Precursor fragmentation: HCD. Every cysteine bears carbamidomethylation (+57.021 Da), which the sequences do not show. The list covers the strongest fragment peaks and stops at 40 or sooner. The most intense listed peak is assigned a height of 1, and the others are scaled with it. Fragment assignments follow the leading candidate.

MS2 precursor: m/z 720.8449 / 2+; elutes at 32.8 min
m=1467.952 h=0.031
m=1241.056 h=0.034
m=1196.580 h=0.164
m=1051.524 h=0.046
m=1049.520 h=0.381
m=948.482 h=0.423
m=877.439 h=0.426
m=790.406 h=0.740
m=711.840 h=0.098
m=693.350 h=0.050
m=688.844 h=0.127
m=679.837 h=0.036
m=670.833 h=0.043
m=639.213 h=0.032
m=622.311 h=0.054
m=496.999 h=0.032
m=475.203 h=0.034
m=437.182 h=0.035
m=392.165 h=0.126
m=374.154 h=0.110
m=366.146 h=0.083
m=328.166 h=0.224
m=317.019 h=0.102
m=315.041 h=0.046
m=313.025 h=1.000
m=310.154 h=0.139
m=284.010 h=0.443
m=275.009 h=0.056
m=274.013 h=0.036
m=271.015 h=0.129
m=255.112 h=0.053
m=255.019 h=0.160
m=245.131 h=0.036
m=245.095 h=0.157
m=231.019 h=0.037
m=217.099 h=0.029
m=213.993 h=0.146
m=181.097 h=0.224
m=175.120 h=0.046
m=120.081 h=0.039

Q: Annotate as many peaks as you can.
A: 175.120 [y1 +R], 622.311 [y6], 693.350 [y7 +A], 790.406 [y8 +P], 877.439 [y9 +S], 948.482 [y10 +A], 1049.520 [y11 +T], 1196.580 [y12 +F], 245.095 [b2 +M[Oxidation]P], 392.165 [b3 +F], 181.097 [b2-CH4SO], 328.166 [b3-CH4SO], 374.154 [b3-H2O], 475.203 [b4-H2O], 217.099 [a2], 688.844 [precursor-CH4SO++], 711.840 [precursor-H2O++], 120.081 [immonium F]

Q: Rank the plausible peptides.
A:
1) M[Oxidation]PFTASPASSTTAR, firm

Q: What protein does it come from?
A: PDZ and LIM domain protein 1 (PDLIM1, O00151), residues 125 to 138.

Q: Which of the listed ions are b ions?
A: b2 and b3.

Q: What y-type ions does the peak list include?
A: y1, y6, y7, y8, y9, y10, y11 and y12.